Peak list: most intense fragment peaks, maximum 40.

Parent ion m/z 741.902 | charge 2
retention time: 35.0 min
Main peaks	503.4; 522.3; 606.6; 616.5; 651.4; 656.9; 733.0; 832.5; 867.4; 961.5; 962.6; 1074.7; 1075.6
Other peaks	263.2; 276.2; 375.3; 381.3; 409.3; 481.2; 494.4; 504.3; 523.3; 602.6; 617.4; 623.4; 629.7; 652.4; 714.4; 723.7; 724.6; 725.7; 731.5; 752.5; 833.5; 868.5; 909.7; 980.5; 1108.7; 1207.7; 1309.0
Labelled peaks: 276.2: y_2 +TR, 375.3: y_3 +V, 503.4: y_4 +Q, 616.5: y_5 +I, 731.5: y_6 +D, 832.5: y_7 +T, 961.5: y_8 +E, 481.2: y_8^2, 1074.7: y_9 +L, 606.6: y_10^2 +H, 656.9: y_11^2 +T, 409.3: b_4, 522.3: b_5 +L, 651.4: b_6 +E, 752.5: b_7 +T, 867.4: b_8 +D, 980.5: b_9 +I, 1108.7: b_10 +Q, 1207.7: b_11 +V, 714.4: y_6-NH3, 381.3: a_4, 494.4: a_5, 623.4: a_6, 733.0: prec-H2O^2, 523.3: b_5 13C, 617.4: y_5 13C, 652.4: b_6 13C, 833.5: y_7 13C, 868.5: b_8 13C, 962.6: y_8 13C, 1075.6: y_9 13C
Possible identities:
* GITHLETDIQVTR	99%
Share of listed intensity explained: 90% | Bonds covered: 10 of 12 | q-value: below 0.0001 | Precursor neutral mass: 1481.789 Da | Residues whose order the peaks leave open: G1-I2, T12-R13

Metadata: Organism of origin: Cutibacterium granulosum DSM 20700. Protease for the digest: trypsin. Precursors were fragmented using CID; instrument: Orbitrap Fusion Lumos. Fragment m/z values are accurate only to about 0.5.